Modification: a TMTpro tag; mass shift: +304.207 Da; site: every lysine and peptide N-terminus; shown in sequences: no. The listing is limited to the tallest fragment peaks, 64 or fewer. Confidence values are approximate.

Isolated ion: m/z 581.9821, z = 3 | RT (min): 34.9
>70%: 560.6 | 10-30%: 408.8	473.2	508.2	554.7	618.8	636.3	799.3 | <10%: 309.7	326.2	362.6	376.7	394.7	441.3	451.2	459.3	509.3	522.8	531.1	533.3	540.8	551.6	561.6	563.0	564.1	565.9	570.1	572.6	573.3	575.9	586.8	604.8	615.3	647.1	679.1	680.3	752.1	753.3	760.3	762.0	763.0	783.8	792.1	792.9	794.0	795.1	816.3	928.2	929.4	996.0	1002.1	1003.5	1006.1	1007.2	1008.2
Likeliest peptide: M[Oxidation]NIHEYQGK, high
Mods: oxidation on M1 | Error: -1.5 ppm | Backbone bonds with an ion: 6 of 8 | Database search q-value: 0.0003 | Precursor neutral mass: 1742.924 Da
Peak assignments:
  408.8 b4 2+
  451.2 y1
  473.2 b5 2+
  508.2 y2
  509.3 y2 isotope
  533.3 y6 2+
  554.7 b6 2+
  618.8 b7 2+
  636.3 y3
  679.1 b3
  680.3 b3 isotope
  799.3 y4
  816.3 b4

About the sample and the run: Origin (species): Bacillus phage SPO1. The sample: material: phage-infected cell lysate; extract: soluble protein after heat treatment (PISA); multiplexed conditions: buffer control, 3′3′-cGAMP 200 µM, 3′3′-cGG 200 µM; heat gradient 48–58 °C. Enzymatic digestion was performed using trypsin. Instrument: Orbitrap Eclipse (fragmentation by CID). Low-resolution MS/MS; allow 0.5 m/z on fragment masses.